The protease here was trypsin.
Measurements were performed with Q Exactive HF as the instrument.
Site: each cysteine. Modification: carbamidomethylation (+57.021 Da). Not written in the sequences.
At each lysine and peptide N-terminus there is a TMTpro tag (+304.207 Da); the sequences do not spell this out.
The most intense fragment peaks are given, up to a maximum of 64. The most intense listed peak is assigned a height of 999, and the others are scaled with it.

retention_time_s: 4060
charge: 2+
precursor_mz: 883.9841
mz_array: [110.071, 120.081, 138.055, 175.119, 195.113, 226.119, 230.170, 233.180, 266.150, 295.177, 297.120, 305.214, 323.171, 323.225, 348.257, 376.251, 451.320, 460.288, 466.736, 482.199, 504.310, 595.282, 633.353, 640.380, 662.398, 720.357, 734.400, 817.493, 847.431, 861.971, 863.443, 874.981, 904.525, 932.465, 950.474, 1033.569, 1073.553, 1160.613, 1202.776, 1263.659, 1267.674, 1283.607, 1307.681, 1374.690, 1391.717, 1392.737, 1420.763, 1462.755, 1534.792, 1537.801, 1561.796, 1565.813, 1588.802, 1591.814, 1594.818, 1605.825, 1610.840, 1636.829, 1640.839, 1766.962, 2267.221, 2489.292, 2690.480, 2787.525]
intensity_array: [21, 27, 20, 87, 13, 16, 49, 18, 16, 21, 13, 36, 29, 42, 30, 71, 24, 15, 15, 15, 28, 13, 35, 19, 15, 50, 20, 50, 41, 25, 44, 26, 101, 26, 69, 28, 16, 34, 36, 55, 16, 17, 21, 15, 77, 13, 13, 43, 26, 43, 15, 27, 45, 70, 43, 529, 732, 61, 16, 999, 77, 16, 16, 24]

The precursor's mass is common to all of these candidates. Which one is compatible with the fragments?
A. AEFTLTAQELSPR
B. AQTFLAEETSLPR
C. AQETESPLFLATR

Pick C, AQETESPLFLATR. Count of matched b and y ions: 3 for A, 5 for B and 16 for C.

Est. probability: 99%
Ion assignments: y1 (175.12), y4 (460.29), y7 (817.49), y8 (904.53), y9 (1033.57), y11 (1263.66), y12 (1391.72), b1 (376.25), b2 (504.31), b3 (633.35), b4 (734.40), b5 (863.44), b6 (950.47), b8 (1160.61), b9 (1307.68), b10 (1420.76), y12-NH3 (1374.69), b6-H2O (932.47), a1 (348.26), p-H2O²⁺ (874.98), p (1766.96), Imm-F (120.08), whole tag (305.21)